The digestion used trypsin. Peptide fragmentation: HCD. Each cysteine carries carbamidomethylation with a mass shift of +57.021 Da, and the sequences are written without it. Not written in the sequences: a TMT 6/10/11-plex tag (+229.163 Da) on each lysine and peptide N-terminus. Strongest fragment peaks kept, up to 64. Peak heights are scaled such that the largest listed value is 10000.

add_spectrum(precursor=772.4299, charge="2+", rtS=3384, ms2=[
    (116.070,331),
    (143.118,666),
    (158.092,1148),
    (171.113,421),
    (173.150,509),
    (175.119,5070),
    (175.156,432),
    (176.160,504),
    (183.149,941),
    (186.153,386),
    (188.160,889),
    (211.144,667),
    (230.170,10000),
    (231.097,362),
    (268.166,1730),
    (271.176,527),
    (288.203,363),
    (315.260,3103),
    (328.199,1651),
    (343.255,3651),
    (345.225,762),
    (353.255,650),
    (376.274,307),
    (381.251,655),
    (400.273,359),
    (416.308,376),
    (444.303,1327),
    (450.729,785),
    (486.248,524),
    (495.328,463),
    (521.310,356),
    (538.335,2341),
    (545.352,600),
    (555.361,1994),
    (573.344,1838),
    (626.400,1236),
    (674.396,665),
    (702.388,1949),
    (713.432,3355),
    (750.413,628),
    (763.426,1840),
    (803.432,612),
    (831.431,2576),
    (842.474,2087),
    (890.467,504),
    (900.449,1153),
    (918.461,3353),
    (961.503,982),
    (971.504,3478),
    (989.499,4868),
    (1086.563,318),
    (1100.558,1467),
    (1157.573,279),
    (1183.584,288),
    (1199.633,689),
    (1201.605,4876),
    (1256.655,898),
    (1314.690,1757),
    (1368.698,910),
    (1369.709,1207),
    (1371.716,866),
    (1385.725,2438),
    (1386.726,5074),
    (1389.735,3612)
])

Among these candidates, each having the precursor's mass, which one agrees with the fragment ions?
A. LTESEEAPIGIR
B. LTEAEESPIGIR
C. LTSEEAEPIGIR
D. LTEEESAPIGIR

Select D (LTEEESAPIGIR). For the b and y ions, the match counts are 16 for A, 14 for B, 12 for C and 18 for D.

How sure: secure
Annotation: internal-IG-CO (143.118) | y1-NH3 (158.092) | internal-IG (171.113) | y1 (175.119) | internal-PI-CO (183.149) | internal-PI (211.144) | tag ion (230.170) | internal-TE (231.097) | internal-PIG (268.166) | y2-NH3 (271.176) | y2 (288.203) | a1 (315.260) | y3-NH3 (328.199) | b1 (343.255) | y3 (345.225) | internal-PIGI (381.251) | a2 (416.308) | b2 (444.303) | y5-NH3 (538.335) | a3 (545.352) | y5 (555.361) | b3 (573.344) | y6 (626.400) | a4 (674.396) | b4 (702.388) | y7 (713.432) | p-H2O++ (763.426) | a5 (803.432) | b5 (831.431) | y8 (842.474) | a6 (890.467) | b6-H2O (900.449) | b6 (918.461) | a7 (961.503) | b7 (989.499) | y10 (1100.558) | b9 (1199.633) | y11 (1201.605) | b10 (1256.655)